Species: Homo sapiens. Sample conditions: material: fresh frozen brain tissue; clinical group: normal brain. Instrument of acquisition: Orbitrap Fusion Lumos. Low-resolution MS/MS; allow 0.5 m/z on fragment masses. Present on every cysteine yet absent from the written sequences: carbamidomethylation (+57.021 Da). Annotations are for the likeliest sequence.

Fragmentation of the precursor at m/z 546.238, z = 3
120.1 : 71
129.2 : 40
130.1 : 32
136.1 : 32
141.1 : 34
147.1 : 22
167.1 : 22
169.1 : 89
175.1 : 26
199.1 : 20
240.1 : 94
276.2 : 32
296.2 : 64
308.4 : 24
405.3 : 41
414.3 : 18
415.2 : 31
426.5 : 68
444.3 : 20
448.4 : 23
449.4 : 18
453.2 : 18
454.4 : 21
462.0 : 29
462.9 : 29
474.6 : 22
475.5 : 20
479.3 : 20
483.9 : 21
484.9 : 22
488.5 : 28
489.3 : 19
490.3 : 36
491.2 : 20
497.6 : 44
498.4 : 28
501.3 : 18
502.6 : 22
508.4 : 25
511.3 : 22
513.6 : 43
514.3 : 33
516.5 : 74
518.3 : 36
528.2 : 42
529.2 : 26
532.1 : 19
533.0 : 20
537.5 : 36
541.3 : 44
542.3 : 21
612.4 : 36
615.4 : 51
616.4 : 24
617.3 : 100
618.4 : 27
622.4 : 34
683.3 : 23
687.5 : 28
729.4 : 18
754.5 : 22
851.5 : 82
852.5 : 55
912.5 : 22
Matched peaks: 120.1 [immonium F]; 296.2 [b3-H3PO4+]; 615.4 [y5+]; 541.3 [b4+]; 513.6 [precursor-H3PO4+++]; 405.3 [y3+]; 518.3 [y4+]; 622.4 [y10++]; 276.2 [y2+]; 175.1 [y1+]; 308.4 [y5++]; 616.4 [y5+ 13C]; 511.3 [b9-H3PO4++]; 167.1 [b2-H3PO4+]; 542.3 [b4+ 13C]; 501.3 [y4-NH3+]; 729.4 [y6+]
Interpretation: S[Phospho]PEFTHENPLETR (high)
Modified residues: phosphorylation on S1; Calculated monoisotopic mass: 1635.6930 Da; Share of listed intensity explained: 27%; From protein: Sodium/potassium-transporting ATPase subunit alpha-2 (ATP1A2, P50993); Residues: 226-238; Taxon: Homo sapiens; Precursor neutral mass: 1635.692 Da